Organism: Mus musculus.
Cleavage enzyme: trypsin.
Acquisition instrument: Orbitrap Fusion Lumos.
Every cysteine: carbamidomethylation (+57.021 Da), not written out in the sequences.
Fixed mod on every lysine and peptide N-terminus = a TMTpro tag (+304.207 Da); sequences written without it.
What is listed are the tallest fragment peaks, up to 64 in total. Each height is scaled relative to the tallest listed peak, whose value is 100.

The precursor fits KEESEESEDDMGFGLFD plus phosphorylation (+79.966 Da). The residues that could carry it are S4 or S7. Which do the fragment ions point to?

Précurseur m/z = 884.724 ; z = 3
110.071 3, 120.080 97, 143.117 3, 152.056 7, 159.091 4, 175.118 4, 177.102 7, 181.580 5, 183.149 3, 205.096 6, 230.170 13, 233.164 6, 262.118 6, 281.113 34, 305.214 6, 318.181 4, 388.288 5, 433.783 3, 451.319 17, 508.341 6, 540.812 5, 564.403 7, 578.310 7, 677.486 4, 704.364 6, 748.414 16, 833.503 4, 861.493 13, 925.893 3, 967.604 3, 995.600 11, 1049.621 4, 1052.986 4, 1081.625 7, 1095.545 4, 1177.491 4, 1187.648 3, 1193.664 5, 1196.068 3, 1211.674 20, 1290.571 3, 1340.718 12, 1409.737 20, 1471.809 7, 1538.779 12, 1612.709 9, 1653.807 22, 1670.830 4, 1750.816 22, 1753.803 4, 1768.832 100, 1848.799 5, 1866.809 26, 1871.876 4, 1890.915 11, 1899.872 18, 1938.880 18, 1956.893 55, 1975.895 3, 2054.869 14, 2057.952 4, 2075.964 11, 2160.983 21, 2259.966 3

The modification is assigned to S7: KEESEES(+79.97)EDDMGFGLFD. b5 at 1211.674 and b6 at 1340.718 can be explained by S7 but not by S4.

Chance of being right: 0.99
Marked peaks:
120.08  imm F
177.10  internal GF-CO
205.10  internal GF
262.12  internal GFG
281.11  y2
305.21  intact tag
318.18  internal FGL
433.78  b2^2
967.60  a3
995.60  b3
1193.66  b5-H2O
1211.67  b5
1340.72  b6
1409.74  b7-H3PO4
1538.78  b8-H3PO4
1653.81  b9-H3PO4
1768.83  b10-H3PO4
1848.80  b10-H2O
1866.81  b10
1899.87  b11-H3PO4
1956.89  b12-H3PO4
2054.87  b12
2160.98  b14-H3PO4